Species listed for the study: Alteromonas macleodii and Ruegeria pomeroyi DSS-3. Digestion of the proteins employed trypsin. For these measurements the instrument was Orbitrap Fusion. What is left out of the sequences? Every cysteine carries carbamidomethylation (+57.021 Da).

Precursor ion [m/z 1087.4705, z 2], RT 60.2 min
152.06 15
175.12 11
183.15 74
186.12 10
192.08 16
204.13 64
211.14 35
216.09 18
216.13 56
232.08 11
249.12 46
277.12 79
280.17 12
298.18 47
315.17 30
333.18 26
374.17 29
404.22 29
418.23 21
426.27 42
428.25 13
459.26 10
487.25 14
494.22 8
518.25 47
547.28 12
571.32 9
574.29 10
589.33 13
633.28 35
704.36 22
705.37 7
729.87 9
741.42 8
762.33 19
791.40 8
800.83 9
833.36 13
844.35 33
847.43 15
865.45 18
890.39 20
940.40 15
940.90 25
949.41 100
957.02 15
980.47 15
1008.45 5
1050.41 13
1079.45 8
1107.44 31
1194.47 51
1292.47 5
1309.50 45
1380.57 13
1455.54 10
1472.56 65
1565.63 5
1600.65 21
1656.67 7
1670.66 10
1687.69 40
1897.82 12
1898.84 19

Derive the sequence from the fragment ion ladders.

Precursor record: m/z 1087.4705 | charge 2+ | neutral mass 2172.926 Da.

y series from the C-terminal end, starting value H2O + H+ (19.018):
y2 204.13: +185.11 = a gap that fits G + K (order open)
y3 333.18: +129.05 = E
y4 404.22: +71.04 = A
y5 518.25: +114.03 = N
y6 633.28: +115.03 = D
y7 762.33: +129.05 = E
y8 833.36: +71.03 = A
y9 890.39: +57.03 = G
y10 1050.41: +160.02 = C(+57.02)
y11 1107.44: +57.03 = G
y12 1194.47: +87.03 = S
y13 1309.50: +115.03 = D
y14 1472.56: +163.06 = Y
y15 1600.65: +128.09 = K
y16 1687.69: +87.04 = S
y18 1897.82: +210.13 = a gap that fits L/I + P (order open)
MH+ exceeds the last y ion by 276.11, corresponding to a gap that fits E + F (order open)

The b ions, taken from the N-terminus, build up from a proton (1.007):
b2 277.12: +276.11 = a gap that fits E + F (order open)
b3 374.17: +97.05 = P
b4 487.25: +113.08 = L/I
b5 574.29: +87.04 = S
b7 865.45: +291.16 = a gap that fits K + Y (order open)
b8 980.47: +115.02 = D
b ion 1656.67: +676.20 = residues left unassigned

The steps fix [276.11]PLSKYDSGCGAEDNAE[185.11], where a mass stands for residues that they leave open. L stands for leucine or isoleucine, which have the same mass.

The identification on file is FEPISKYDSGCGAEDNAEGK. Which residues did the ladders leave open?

FE accounts for the 276.11 gap (calc. 276.111).
GK accounts for the 185.11 gap (calc. 185.116).
The peptide's calculated mass is 2172.927 Da.

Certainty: 0.99
Assignments: 204.13 -> y2, 333.18 -> y3, 404.22 -> y4, 518.25 -> y5, 633.28 -> y6, 762.33 -> y7, 833.36 -> y8, 890.39 -> y9, 1050.41 -> y10, 1107.44 -> y11, 1194.47 -> y12, 1309.50 -> y13, 1472.56 -> y14, 1600.65 -> y15, 800.83 -> y15++, 1687.69 -> y16, 844.35 -> y16++, 1897.82 -> y18, 949.41 -> y18++, 277.12 -> b2, 374.17 -> b3, 487.25 -> b4, 574.29 -> b5, 865.45 -> b7, 980.47 -> b8, 1656.67 -> b15, 186.12 -> y2-H2O, 315.17 -> y3-H2O, 1292.47 -> y13-NH3, 1455.54 -> y14-NH3, 1670.66 -> y16-NH3, 940.40 -> y18-H2O++, 940.90 -> y18-NH3++, 847.43 -> b7-H2O, 249.12 -> a2, 459.26 -> a4, 183.15 -> PI-CO internal, 211.14 -> PI internal, 216.13 -> SK internal, 280.17 -> PIS-H2O internal, 298.18 -> PIS internal, 426.27 -> PISK internal, 494.22 -> SKYD internal, 589.33 -> PISKY internal